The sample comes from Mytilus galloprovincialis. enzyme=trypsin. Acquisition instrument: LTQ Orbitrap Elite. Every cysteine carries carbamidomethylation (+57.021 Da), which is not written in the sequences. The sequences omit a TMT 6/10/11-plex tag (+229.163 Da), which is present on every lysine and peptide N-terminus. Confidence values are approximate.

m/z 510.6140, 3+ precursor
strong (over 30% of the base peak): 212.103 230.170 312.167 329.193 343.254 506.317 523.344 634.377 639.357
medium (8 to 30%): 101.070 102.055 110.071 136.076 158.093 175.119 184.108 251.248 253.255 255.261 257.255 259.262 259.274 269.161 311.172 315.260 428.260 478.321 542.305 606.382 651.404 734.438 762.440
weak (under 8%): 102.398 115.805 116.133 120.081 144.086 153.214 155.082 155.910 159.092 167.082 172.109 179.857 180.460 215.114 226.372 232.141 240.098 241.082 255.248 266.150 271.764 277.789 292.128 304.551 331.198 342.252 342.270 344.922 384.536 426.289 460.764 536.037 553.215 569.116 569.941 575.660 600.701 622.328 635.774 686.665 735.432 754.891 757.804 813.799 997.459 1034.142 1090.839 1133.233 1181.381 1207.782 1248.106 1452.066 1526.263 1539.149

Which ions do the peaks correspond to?
101.070 (immonium Q), 102.055 (immonium E), 136.076 (immonium Y), 155.082 (int. PG), 158.093 (y1-NH3), 175.119 (y1), 184.108 (int. PN-CO), 212.103 (int. PN), 215.114 (y2-NH3), 230.170 (cleaved tag), 232.141 (y2), 292.128 (int. YQ), 311.172 (int. PNV), 312.167 (y3-NH3), 315.260 (a1), 329.193 (y3), 343.254 (b1), 428.260 (y4), 478.321 (a2), 506.317 (b2), 542.305 (y5), 606.382 (a3), 622.328 (y6-NH3), 634.377 (b3), 639.357 (y6), 734.438 (a4), 762.440 (b4)

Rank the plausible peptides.
  IYQQEPNVPGR - 0.99

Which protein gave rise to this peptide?
Thyroglobulin type-1 domain-containing protein (MGAL_10B089008, A0A8B6C4T2), residues 38 to 48.

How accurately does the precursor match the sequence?
The expected m/z is 510.6140, making the error +0.1 ppm.

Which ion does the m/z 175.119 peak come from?
Ion: y1. m/z: 175.119. Corresponds to the last residue (R), charge 1+.

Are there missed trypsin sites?
No.